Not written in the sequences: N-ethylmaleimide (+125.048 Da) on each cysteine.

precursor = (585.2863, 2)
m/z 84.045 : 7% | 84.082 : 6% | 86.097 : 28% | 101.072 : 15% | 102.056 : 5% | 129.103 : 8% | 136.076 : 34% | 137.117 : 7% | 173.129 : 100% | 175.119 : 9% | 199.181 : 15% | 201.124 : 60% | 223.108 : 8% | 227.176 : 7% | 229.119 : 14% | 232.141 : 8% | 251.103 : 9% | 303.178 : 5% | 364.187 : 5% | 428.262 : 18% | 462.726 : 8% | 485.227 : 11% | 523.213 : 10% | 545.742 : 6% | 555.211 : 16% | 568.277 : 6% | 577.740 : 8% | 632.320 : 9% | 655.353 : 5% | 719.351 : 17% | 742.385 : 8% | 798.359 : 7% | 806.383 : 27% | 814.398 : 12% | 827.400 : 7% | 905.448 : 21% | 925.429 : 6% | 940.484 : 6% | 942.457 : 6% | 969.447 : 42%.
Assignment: TVYSSGM[Oxidation]PVGR - confident
Chemical formula: C49H80N14O17S | Mass error: +2.9 ppm | Bond coverage: 7 of 10 | Observed mass: 1168.558 Da
Fragment assignments:
a2 173.129
b2 201.124
y9 969.447
Imm-Y 136.076
y8 806.383
y9-CH4SO 905.448
y4 428.262
y7 719.351
y9++ 485.227
y6 632.320
y1 175.119
internal YS 251.103
y8-CH4SO 742.385
y2 232.141
internal YS-CO 223.108
y7-CH4SO 655.353
b3 364.187

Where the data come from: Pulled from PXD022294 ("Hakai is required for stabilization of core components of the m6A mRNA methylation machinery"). The biological source of the sample is Drosophila melanogaster. The sample: strain: S2R+; material: cells; silac mix: Hakai knockdown (heavy) vs lacZ control knockdown (light), forward. Digestion was done with trypsin. The instrument in this experiment was Q Exactive Plus; ions were fragmented by HCD.